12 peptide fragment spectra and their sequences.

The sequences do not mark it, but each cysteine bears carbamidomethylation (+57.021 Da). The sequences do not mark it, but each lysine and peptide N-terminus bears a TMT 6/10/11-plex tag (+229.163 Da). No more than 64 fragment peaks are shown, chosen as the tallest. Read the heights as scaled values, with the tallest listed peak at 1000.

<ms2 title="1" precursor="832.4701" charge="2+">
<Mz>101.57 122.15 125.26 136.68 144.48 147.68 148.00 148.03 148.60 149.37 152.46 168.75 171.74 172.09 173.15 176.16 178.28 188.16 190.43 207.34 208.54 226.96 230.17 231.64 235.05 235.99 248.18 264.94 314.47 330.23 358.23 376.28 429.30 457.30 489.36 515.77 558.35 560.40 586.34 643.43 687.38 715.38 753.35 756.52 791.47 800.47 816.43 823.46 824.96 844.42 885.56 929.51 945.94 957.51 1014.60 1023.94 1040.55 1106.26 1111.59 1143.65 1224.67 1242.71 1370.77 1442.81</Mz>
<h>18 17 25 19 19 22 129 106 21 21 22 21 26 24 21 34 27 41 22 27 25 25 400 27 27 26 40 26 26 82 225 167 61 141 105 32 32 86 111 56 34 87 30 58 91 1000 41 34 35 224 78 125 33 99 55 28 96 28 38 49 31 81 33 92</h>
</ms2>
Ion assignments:
mz,ion
376.28,y1 +K
489.36,y2 +L
560.40,y3 +A
358.23,b1 +Q
457.30,b2 +V
586.34,b3 +E
715.38,b4 +E
844.42,b5 +E
957.51,b6 +I
643.43,y4-CH4SO
756.52,y5-CH4SO
885.56,y6-CH4SO
1014.60,y7-CH4SO
1143.65,y8-CH4SO
1242.71,y9-CH4SO
1040.55,b7-CH4SO
1111.59,b8-CH4SO
1224.67,b9-CH4SO
330.23,a1
429.30,a2
558.35,a3
687.38,a4
816.43,a5
929.51,a6
800.47,prec-CH4SO 2+
823.46,prec-H2O 2+
230.17,cleaved tag
Match: QVEEEIM(ox)ALK
Estimated confidence: almost certain
Mods: oxidation on M7; Intensity explained: 74%; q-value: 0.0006; Protein match: Plectin (Plec, Q9QXS1)

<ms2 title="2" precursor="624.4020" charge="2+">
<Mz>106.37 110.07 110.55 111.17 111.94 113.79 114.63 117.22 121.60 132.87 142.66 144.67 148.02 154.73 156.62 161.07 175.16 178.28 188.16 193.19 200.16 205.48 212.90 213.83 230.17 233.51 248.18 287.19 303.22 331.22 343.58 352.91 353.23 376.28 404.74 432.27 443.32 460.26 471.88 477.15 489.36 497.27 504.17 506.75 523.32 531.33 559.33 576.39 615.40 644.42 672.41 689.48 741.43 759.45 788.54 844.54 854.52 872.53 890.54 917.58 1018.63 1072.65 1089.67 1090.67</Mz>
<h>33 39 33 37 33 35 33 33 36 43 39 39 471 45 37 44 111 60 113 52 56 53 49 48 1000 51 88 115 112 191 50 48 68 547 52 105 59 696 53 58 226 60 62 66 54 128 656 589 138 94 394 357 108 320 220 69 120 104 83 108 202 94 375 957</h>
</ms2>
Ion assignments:
mz,ion
376.28,y1 +K
489.36,y2 +L
576.39,y3 +S
689.48,y4 +L
788.54,y5 +V
917.58,y6 +E
331.22,b1 +T
460.26,b2 +E
559.33,b3 +V
672.41,b4 +L
759.45,b5 +S
872.53,b6 +L
741.43,b5-H2O
854.52,b6-H2O
303.22,a1
432.27,a2
531.33,a3
644.42,a4
844.54,a6
615.40,prec-H2O 2+
230.17,cleaved tag
Match: TEVLSLK
Estimated confidence: almost certain
Mods: only the fixed ones; Intensity explained: 60%; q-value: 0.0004; Protein match: E3 ubiquitin-protein ligase DTX3L (Dtx3l, Q3UIR3)

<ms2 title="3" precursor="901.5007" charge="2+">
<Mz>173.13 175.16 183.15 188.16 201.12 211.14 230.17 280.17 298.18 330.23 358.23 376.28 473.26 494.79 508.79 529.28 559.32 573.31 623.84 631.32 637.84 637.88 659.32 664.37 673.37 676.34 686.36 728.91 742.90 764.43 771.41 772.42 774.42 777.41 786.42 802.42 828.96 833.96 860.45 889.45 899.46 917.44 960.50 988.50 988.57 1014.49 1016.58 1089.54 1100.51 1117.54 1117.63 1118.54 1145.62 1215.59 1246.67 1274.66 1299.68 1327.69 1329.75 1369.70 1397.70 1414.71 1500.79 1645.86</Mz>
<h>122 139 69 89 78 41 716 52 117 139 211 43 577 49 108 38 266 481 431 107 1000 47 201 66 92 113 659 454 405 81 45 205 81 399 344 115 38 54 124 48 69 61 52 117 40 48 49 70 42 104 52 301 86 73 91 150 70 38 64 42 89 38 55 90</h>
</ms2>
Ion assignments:
mz,ion
786.42,y7
1329.75,y10 +GEK
358.23,b1 +Q
473.26,b2 +D
659.32,b4 +GE
1016.58,b5 +K
1145.62,b6 +E
573.31,b6 2+
1274.66,b7 +E
637.84,b7 2+
686.36,b8 2+ +P
742.90,b9 2+ +L
777.41,b10-H2O 2+
833.96,b11-H2O 2+
330.23,a1
631.32,a4
1117.63,a6
1246.67,a7
173.13,int(LS-CO)
183.15,int(PL-CO)
201.12,int(LS)
211.14,int(PL)
280.17,int(PLS-H2O)
298.18,int(PLS)
673.37,int(GEKE)
230.17,cleaved tag
Match: QDGEKEEPLSIV
Estimated confidence: almost certain
Mods: only the fixed ones; Intensity explained: 61%; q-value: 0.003; Protein match: High mobility group nucleosome-binding domain-containing protein 5 (Hmgn5, Q9JL35)

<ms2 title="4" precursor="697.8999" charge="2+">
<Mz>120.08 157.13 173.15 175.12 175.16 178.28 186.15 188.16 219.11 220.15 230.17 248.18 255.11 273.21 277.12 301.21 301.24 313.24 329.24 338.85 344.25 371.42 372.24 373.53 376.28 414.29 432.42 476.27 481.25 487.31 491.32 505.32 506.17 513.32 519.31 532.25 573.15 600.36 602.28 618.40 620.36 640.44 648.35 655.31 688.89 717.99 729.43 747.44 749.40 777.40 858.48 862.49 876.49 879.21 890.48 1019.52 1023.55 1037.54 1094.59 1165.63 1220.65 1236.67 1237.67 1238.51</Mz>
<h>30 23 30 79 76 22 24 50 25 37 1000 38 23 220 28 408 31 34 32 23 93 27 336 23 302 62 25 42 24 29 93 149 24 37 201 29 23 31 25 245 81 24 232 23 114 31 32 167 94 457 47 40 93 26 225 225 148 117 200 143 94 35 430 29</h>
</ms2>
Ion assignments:
mz,ion
376.28,y1 +K
505.32,y2 +E
618.40,y3 +L
747.44,y4 +E
876.49,y5 +E
1023.55,y6 +F
1094.59,y7 +A
301.21,b1 +A
372.24,b2 +A
519.31,b3 +F
648.35,b4 +E
777.40,b5 +E
890.48,b6 +L
1019.52,b7 +E
487.31,y2-H2O
729.43,y4-H2O
858.48,y5-H2O
273.21,a1
344.25,a2
491.32,a3
620.36,a4
749.40,a5
862.49,a6
688.89,prec-H2O 2+
219.11,int(AF)
277.12,int(FE)
120.08,immonium F
230.17,cleaved tag
Match: AAFEELEK
Estimated confidence: almost certain
Mods: only the fixed ones; Intensity explained: 74%; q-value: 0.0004; Protein match: Golgin subfamily A member 4 (Golga4, Q91VW5)

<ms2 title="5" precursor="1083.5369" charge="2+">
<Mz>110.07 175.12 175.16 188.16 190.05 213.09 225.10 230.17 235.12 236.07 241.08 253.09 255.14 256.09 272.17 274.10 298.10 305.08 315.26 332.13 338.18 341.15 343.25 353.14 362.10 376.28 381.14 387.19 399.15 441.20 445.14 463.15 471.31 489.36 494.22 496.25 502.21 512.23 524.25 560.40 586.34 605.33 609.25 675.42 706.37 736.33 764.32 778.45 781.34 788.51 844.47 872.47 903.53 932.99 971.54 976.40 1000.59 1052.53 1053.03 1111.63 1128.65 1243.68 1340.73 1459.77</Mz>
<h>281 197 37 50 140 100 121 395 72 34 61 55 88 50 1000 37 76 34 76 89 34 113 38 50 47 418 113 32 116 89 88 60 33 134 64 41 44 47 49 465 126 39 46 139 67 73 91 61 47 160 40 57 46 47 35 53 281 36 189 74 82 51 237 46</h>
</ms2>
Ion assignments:
mz,ion
175.12,y1 +R
272.17,y2 +P
343.25,b1 +I
471.31,b3 +GA
586.34,b4 +D
872.47,b7 +GTQ
971.54,b8 +V
255.14,y2-NH3
315.26,a1
844.47,a7
256.09,int(DGT-H2O)
274.10,int(DGT)
230.17,cleaved tag
Match: IGADGTQVAM(ox)VQFTDDPR
Estimated confidence: highly likely
Mods: oxidation on M10; Intensity explained: 30%; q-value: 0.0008; Protein match: Collagen alpha-1(XIV) chain (Col14a1, Q80X19)

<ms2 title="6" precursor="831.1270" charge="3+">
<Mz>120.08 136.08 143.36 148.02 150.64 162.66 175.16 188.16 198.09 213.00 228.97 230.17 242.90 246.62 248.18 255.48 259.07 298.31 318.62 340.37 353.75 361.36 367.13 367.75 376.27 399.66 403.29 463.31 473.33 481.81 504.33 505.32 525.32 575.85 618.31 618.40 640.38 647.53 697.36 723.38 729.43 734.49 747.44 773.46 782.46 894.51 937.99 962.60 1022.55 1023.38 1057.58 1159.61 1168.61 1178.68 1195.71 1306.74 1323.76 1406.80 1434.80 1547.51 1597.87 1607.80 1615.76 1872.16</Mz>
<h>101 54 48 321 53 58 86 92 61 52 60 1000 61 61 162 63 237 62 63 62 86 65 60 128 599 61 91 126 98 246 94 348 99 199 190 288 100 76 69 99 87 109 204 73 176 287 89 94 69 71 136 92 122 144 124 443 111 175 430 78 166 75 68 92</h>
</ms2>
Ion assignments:
mz,ion
376.27,y1 +K
505.32,y2 +E
618.40,y3 +I
747.44,y4 +E
894.51,y5 +F
1057.58,y6 +Y
734.49,b2 +FK
367.75,b2 2+
962.60,b4 +VE
481.81,b4 2+
525.32,b5 2+ +S
1178.68,b6 +E
1306.74,b7 +Q
1434.80,b8 +Q
1597.87,b9 +Y
729.43,y4-H2O
1168.61,y7-NH3
1406.80,a8
120.08,immonium F
136.08,immonium Y
230.17,cleaved tag
Match: FKVESEQQYFEIEK
Estimated confidence: almost certain
Mods: only the fixed ones; Intensity explained: 56%; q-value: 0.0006; Protein match: Nucleoprotein TPR (Tpr, F6ZDS4)

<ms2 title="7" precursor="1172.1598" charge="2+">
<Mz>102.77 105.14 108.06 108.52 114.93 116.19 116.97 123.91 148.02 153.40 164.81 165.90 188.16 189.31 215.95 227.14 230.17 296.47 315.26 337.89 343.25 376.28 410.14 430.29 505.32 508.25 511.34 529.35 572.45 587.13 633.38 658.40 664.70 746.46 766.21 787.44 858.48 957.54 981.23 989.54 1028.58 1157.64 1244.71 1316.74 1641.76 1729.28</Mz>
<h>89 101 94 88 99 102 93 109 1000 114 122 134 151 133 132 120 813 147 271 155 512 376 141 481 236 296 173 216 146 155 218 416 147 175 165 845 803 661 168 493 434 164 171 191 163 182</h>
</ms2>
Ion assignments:
mz,ion
376.28,y1 +K
505.32,y2 +E
633.38,y3 +Q
746.46,y4 +I
989.54,y7 +GGE
1244.71,y10 +GVV
343.25,b1 +L
430.29,b2 +S
529.35,b3 +V
658.40,b4 +E
787.44,b5 +E
858.48,b6 +A
957.54,b7 +V
1028.58,b8 +A
511.34,b3-H2O
315.26,a1
230.17,cleaved tag
Match: LSVEEAVAAGVVGGEIQEK
Estimated confidence: almost certain
Mods: only the fixed ones; Intensity explained: 60%; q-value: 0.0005; Protein match: Epiplakin (Eppk1, Q8R0W0)

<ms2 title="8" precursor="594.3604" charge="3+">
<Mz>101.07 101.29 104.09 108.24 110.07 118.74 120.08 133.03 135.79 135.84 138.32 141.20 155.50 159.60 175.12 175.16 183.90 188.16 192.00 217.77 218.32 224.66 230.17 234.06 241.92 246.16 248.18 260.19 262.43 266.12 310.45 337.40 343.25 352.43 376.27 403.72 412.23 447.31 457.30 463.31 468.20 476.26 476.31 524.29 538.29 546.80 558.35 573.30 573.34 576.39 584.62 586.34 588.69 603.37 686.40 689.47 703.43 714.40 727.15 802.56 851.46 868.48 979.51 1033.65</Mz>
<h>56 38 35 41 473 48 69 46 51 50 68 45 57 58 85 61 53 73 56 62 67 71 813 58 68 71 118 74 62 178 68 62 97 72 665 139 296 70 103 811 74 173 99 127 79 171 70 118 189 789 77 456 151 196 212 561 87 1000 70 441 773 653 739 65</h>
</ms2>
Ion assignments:
mz,ion
376.27,y1 +K
463.31,y2 +S
576.39,y3 +L
689.47,y4 +I
802.56,y5 +L
343.25,b1 +L
457.30,b2 +N
586.34,b3 +E
714.40,b4 +Q
851.46,b5 +H
979.51,b6 +Q
546.80,b7 2+ +L
538.29,b7-NH3 2+
558.35,a3
686.40,a4
588.69,prec-NH3 3+
266.12,int(QH)
101.07,immonium Q
110.07,immonium H
230.17,cleaved tag
Match: LNEQHQLILSK
Estimated confidence: almost certain
Mods: only the fixed ones; Intensity explained: 67%; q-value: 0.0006; Protein match: Stromal membrane-associated protein 1 (Smap1, Q91VZ6)

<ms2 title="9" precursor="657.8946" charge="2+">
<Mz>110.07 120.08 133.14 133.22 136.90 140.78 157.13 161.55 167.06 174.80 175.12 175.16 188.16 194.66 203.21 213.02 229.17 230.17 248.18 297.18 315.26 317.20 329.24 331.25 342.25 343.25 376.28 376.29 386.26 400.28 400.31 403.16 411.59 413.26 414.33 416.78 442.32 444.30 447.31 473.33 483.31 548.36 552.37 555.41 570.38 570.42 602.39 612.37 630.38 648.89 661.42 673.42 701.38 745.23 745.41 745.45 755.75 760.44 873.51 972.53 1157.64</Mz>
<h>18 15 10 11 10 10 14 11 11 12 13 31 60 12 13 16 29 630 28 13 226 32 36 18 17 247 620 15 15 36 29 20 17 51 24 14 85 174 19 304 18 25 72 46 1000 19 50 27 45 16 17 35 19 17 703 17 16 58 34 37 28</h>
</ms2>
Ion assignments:
mz,ion
376.28,y1 +K
473.33,y2 +P
570.38,y3 +P
972.53,y6 +TWD
343.25,b1 +I
444.30,b2 +T
630.38,b3 +W
745.41,b4 +D
552.37,y3-H2O
612.37,b3-H2O
315.26,a1
602.39,a3
648.89,prec-H2O 2+
403.16,int(TWD)
230.17,cleaved tag
Match: ITWDPPK
Estimated confidence: highly likely
Runners-up: LTWDPPK - less likely
The I/L forms fit the peaks equally well.
Mods: only the fixed ones; Intensity explained: 79%; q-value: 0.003

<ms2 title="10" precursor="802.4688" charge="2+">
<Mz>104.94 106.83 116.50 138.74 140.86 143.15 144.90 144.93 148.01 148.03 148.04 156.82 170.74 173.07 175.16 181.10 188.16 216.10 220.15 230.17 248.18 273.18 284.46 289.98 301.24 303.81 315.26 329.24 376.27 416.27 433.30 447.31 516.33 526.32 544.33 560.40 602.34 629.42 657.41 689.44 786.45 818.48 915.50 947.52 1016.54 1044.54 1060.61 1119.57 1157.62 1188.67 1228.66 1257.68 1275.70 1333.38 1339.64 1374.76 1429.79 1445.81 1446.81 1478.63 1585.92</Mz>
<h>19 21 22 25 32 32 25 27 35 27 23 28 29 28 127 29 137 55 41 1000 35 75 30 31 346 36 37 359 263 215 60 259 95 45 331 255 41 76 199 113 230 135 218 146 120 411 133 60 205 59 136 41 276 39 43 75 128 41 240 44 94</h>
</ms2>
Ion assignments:
mz,ion
376.27,y1 +K
447.31,y2 +A
560.40,y3 +L
689.44,y4 +E
818.48,y5 +E
947.52,y6 +E
1060.61,y7 +L
1188.67,y8 +Q
1275.70,y9 +S
329.24,b1 +V
416.27,b2 +S
544.33,b3 +Q
657.41,b4 +L
786.45,b5 +E
915.50,b6 +E
1044.54,b7 +E
1157.62,b8 +L
1228.66,b9 +A
1257.68,y9-H2O
526.32,b3-H2O
301.24,a1
516.33,a3
629.42,a4
1016.54,a7
216.10,int(SQ)
230.17,cleaved tag
Match: VSQLEEELAK
Estimated confidence: almost certain
Mods: only the fixed ones; Intensity explained: 76%; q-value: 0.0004; Protein match: Golgb1 protein (Golgb1, B2RWW2)

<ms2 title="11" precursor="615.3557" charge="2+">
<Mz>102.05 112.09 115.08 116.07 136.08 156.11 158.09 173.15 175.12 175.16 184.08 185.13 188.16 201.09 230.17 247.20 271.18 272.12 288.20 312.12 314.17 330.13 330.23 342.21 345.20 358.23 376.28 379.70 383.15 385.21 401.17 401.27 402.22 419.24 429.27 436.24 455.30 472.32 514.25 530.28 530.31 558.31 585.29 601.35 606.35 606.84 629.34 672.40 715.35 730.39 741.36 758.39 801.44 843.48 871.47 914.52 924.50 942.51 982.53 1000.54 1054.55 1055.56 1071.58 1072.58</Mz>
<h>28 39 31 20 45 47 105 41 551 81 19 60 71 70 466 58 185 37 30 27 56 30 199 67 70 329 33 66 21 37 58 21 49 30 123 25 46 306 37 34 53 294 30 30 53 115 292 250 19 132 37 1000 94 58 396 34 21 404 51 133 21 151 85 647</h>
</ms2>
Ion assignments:
mz,ion
175.12,y1 +R
288.20,y2 +L
472.32,y4 +LA
672.40,y6 +AE
801.44,y7 +E
358.23,b1 +Q
429.27,b2 +A
558.31,b3 +E
629.34,b4 +A
758.39,b5 +E
871.47,b6 +L
942.51,b7 +A
158.09,y1-NH3
271.18,y2-NH3
342.21,y3-NH3
455.30,y4-NH3
741.36,b5-NH3
924.50,b7-H2O
330.23,a1
401.27,a2
530.31,a3
601.35,a4
730.39,a5
843.48,a6
914.52,a7
606.35,prec-H2O 2+
606.84,prec-NH3 2+
185.13,int(LA)
201.09,int(AE)
272.12,int(AEA)
312.12,int(EAE-H2O)
314.17,int(AEL)
330.13,int(EAE)
385.21,int(AELA)
401.17,int(AEAE)
102.05,immonium E
112.09,immonium R-NH3
230.17,cleaved tag
Match: QAEAELALR
Estimated confidence: almost certain
Mods: only the fixed ones; Intensity explained: 76%; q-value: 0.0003; Protein match: Plectin (Plec, Q9QXS1)

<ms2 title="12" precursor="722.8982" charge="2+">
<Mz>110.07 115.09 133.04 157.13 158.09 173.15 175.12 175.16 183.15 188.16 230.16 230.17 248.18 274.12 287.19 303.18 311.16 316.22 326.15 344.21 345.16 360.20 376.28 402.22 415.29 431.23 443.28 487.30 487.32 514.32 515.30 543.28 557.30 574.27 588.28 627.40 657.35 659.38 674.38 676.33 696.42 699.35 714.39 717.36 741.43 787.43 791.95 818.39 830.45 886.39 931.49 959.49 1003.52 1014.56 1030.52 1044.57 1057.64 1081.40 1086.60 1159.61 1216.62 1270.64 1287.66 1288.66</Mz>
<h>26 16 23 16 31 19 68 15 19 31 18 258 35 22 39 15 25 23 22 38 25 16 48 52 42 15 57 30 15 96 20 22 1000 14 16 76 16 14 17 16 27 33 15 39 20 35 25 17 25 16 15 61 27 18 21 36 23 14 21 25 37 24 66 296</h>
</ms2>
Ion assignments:
mz,ion
175.12,y1 +R
360.20,y3 +QG
431.23,y4 +A
818.39,y7 +CLN
931.49,y8 +L
287.19,b1 +G
344.21,b2 +G
443.28,b3 +V
514.32,b4 +A
627.40,b5 +L
787.43,b6 +C
1014.56,b8 +LN
158.09,y1-NH3
316.22,a2
415.29,a3
714.39,prec-NH3 2+
133.04,immonium C(cam)
230.17,cleaved tag
Match: GGVALCLNAQGR
Estimated confidence: almost certain
Mods: only the fixed ones; Intensity explained: 27%; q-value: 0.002; Protein match: Epithelial splicing regulatory protein 2 (Esrp2, Q8K0G8)

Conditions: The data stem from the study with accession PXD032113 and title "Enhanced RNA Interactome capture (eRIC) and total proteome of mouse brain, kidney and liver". The sample was prepared from Mus musculus. Organ cryosections UV-crosslinked (254 nm) or not, lysed, poly(A) RNPs captured on LNA2.T beads and RNase-eluted; SP3 digestion, TMT10plex labelling, high-pH fractionation; nano-LC C18 on Orbitrap Fusion Lumos, positive DDA. Enzymatic digestion was performed using trypsin. Instrument = Orbitrap Fusion Lumos.